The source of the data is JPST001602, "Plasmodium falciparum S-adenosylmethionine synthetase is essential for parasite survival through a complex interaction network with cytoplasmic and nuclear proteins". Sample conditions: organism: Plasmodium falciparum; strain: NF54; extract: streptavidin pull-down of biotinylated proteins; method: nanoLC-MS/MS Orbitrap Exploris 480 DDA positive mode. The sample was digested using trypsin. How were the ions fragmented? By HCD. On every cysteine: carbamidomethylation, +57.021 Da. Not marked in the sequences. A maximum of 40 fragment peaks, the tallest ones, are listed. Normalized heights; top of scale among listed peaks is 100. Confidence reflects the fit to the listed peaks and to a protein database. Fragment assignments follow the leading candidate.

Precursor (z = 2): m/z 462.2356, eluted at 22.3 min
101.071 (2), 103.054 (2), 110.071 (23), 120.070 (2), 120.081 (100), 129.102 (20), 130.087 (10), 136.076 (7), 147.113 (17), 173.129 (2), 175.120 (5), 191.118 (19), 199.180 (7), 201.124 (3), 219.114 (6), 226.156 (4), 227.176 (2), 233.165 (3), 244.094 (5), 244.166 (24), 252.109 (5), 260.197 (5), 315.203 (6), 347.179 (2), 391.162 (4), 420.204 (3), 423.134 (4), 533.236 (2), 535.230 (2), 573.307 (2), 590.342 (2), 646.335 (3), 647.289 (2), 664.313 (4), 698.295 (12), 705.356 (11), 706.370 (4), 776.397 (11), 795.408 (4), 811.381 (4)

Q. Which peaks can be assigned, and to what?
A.
147.11	y1
244.17	y2
315.20	y3
705.36	y6
776.40	y7
219.11	b2
129.10	y1-H2O
130.09	y1-NH3
226.16	y2-H2O
573.31	y5-NH3
191.12	a2
244.09	int. DQ
391.16	int. DQF
101.07	imm Q
120.08	imm F

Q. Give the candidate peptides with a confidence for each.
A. {"FADQFAPK": "99%"}

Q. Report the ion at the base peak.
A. The ion at m/z 120.081 is imm F, corresponding to the immonium ion of phenylalanine.

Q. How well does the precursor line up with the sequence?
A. m/z (calc) = 462.2347; error = +1.9 ppm.

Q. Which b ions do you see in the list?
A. b2.

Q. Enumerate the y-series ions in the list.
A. y1, y2, y3, y6 and y7.